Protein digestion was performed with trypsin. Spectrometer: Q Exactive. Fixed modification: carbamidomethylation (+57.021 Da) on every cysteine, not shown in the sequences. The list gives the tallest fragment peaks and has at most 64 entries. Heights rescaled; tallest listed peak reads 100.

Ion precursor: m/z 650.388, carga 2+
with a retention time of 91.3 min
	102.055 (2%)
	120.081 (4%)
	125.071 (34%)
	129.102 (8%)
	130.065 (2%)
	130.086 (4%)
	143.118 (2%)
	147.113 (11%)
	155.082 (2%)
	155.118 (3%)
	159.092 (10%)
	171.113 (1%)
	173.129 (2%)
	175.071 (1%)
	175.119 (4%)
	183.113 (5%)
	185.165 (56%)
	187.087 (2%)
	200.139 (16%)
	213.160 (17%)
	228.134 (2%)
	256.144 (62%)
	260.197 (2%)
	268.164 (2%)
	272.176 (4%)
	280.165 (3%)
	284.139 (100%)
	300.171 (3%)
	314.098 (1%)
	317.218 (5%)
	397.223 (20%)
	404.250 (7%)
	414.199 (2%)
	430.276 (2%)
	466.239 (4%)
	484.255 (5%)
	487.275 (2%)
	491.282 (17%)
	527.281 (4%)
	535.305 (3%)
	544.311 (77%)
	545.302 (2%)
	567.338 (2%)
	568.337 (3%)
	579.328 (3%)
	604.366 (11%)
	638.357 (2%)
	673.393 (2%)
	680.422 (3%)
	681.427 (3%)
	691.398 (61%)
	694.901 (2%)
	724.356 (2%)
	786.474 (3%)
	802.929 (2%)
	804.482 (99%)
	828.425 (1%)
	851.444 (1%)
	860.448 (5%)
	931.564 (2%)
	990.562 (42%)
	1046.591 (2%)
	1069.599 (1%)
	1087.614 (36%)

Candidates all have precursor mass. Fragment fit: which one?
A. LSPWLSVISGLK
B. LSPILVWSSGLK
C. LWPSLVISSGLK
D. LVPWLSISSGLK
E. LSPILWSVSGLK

It's D: LVPWLSISSGLK.

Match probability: 99%
Fragment ions:
m/z 129.102: y1-H2O
m/z 130.086: y1-NH3
m/z 143.118: internal-GL-CO
m/z 147.113: y1
m/z 159.092: imm(W)
m/z 171.113: internal-GL
m/z 175.071: internal-SS
m/z 185.165: a2
m/z 213.160: b2
m/z 256.144: internal-PW-CO
m/z 260.197: y2
m/z 272.176: internal-WL-CO
m/z 284.139: internal-PW
m/z 300.171: internal-WL
m/z 317.218: y3
m/z 397.223: internal-PWL
m/z 404.250: y4
m/z 484.255: internal-PWLS
m/z 487.275: y9-NH3²⁺
m/z 491.282: y5
m/z 535.305: y10-H2O²⁺
m/z 544.311: y10²⁺
m/z 604.366: y6
m/z 673.393: y7-H2O
m/z 691.398: y7
m/z 786.474: y8-H2O
m/z 804.482: y8
m/z 990.562: y9
m/z 1069.599: y10-H2O
m/z 1087.614: y10